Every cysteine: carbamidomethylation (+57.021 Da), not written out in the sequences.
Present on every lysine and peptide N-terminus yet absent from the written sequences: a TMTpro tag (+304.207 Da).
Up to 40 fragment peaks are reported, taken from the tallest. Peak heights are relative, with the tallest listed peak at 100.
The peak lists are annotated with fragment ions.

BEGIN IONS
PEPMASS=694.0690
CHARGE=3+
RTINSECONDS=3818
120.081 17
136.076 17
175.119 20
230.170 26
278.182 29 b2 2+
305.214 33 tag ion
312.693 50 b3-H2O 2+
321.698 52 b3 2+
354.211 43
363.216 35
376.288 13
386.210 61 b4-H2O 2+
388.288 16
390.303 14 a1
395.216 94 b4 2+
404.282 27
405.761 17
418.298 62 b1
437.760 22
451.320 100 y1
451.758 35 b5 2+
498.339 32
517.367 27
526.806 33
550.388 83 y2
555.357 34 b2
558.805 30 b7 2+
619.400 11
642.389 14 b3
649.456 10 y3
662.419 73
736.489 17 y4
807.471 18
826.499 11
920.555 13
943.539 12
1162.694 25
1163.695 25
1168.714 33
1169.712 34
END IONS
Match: LHSM[+15.9949]IVDLDSVVK
How sure: very high
PTMs: oxidation on M4; Elemental formula: C80[13C]14H160N18[15N]4O27S; Monoisotopic mass: 2079.1895 Da; Precursor error: -2.1 ppm; Matched intensity: 55%; Bonds covered: 10 of 12; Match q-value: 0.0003; Protein: MICOS complex subunit Mic60 (Immt, Q3KR86); Residues: 283-295; Species: Rattus norvegicus; Observed mass: 2079.185 Da

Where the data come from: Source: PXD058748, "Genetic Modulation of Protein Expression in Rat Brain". Organism(s): Rattus norvegicus. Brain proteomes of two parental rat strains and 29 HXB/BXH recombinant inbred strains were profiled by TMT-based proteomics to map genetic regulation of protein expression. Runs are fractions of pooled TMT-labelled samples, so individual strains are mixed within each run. Cleaved with trypsin. MS/MS on Orbitrap Fusion, fragmentation by HCD.